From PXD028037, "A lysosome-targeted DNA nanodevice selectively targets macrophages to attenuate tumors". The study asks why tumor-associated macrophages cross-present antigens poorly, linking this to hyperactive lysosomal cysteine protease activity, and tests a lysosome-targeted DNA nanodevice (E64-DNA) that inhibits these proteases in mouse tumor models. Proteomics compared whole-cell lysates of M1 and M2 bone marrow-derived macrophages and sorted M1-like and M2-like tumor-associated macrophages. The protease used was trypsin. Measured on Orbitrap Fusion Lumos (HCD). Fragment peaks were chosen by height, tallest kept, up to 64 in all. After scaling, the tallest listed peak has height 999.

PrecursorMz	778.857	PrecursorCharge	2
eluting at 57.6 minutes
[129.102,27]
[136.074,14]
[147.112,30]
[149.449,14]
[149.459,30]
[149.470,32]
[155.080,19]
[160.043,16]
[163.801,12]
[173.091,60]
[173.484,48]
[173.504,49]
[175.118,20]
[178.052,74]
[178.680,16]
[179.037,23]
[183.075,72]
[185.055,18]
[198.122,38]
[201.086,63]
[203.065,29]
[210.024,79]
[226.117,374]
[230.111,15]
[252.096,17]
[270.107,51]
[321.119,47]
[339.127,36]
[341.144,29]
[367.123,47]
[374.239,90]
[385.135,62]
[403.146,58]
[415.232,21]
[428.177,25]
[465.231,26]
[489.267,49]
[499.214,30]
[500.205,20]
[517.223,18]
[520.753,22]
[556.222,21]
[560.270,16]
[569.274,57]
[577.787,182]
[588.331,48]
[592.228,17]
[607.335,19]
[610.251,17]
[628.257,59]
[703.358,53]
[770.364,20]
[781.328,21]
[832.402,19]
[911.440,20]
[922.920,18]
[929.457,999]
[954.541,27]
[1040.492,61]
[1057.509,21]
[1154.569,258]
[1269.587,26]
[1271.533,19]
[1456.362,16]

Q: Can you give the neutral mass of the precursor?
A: The m/z less the proton mass (1.00728), all multiplied by 2, is 1555.699 Da.

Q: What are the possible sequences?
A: EASDPQPEDVDGGLK - 0.99

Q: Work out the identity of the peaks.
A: y1 +K at 147.112, y4 +GGL at 374.239, y5 +D at 489.267, y6 +V at 588.331, y7 +D at 703.358, y8 +E at 832.402, y9 +P at 929.457, y9++ at 465.231, y10 +Q at 1057.509, y11 +P at 1154.569, y11++ at 577.787, y12 +D at 1269.587, b2 +EA at 201.086, b4 +SD at 403.146, b5 +P at 500.205, b6 +Q at 628.257, y1-H2O at 129.102, y9-H2O at 911.440, y10-NH3 at 1040.492, y10-NH3++ at 520.753, y11-NH3++ at 569.274, b2-H2O at 183.075, b3-H2O at 270.107, b4-H2O at 385.135, b6-H2O at 610.251, a2 at 173.091, int(SD-H2O) at 185.055, int(PQ-CO) at 198.122, int(SD) at 203.065, int(PQ) at 226.117, int(DPQ) at 341.144, int(SDPQ) at 428.177, int(PEDVD) at 556.222

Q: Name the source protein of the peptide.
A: F-actin-capping protein subunit alpha-1 (Capza1, P47753), residues 104 to 118.

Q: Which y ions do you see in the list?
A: y1, y4, y5, y6, y7, y8, y9, y10, y11 and y12.